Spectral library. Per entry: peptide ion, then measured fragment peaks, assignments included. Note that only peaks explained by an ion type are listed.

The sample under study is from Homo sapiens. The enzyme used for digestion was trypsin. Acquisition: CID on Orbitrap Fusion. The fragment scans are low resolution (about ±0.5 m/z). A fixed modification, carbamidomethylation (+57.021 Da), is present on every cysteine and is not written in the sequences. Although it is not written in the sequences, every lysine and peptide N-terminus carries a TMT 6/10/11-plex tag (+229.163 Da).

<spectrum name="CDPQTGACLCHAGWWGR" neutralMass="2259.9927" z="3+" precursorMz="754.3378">
<mz>418.21 480.30 505.29 506.30 604.32 651.88 661.35 662.26 715.73 730.32 732.34 765.51 766.48 801.06 869.52 879.11 922.57 959.42 960.48 1015.70 1029.51 1030.45 1044.17 1119.56 1142.57 1232.66 1392.56</mz>
<h>0.13 0.11 0.93 0.19 0.11 0.12 0.47 0.12 0.09 0.28 0.34 0.11 0.18 0.33 0.36 1.00 0.19 0.18 0.08 0.11 0.31 0.14 0.07 0.10 0.12 0.09 0.09</h>
<label>"y3" "b7^2" "b2" "b2 M+1" "y4" "y10^2" "y5" "y5 M+1" "y12^2" "b4" "y6" "b11^2" "y13^2" "b12^2" "y7" "y15^2" "b14^2" "b7" "b7 M+1" "b15^2" "y8" "y8 M+1" "b16^2" "b8" "y9" "b9" "b10"</label>
</spectrum>
Estimated confidence: 99%

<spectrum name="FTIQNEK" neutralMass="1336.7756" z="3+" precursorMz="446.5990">
<mz>296.20 310.22 360.26 374.35 376.26 417.36 440.79 478.26 479.22 481.71 505.30 506.24 591.38 592.35 602.38 603.39 619.35 620.37 719.47 720.42 730.38</mz>
<h>0.20 0.45 1.00 0.37 0.82 0.31 0.09 0.16 0.05 0.59 0.22 0.05 0.92 0.26 0.30 0.08 0.49 0.13 0.38 0.14 0.06</h>
<label>"b3^2" "y3^2" "b4^2" "y4^2" "y1" "b5^2" "parent-H2O^3" "b2" "b2 M+1" "b6^2 or y6^2" "y2" "y2 M+1" "b3" "b3 M+1" "y3-NH3" "y3-NH3 M+1" "y3" "y3 M+1" "b4" "b4 M+1" "y4-NH3"</label>
</spectrum>
Estimated confidence: 99%

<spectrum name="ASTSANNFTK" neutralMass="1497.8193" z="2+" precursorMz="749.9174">
<mz>301.20 376.27 388.33 477.40 576.40 624.41 647.42 740.66 761.33 852.46 853.45 875.51 923.47 1010.59 1022.58 1094.51 1111.57 1198.65</mz>
<h>0.30 0.68 0.35 0.55 0.37 0.48 0.63 1.00 0.33 0.45 0.28 0.37 0.28 0.66 0.81 0.31 0.32 0.97</h>
<label>"b1" "y1" "b2" "y2" "b4" "y3" "b5" "parent-H2O^2" "b6" "y5" "y5 M+1" "b7" "y6" "y7" "b8" "y8-NH3" "y8" "y9"</label>
</spectrum>
Estimated confidence: 99%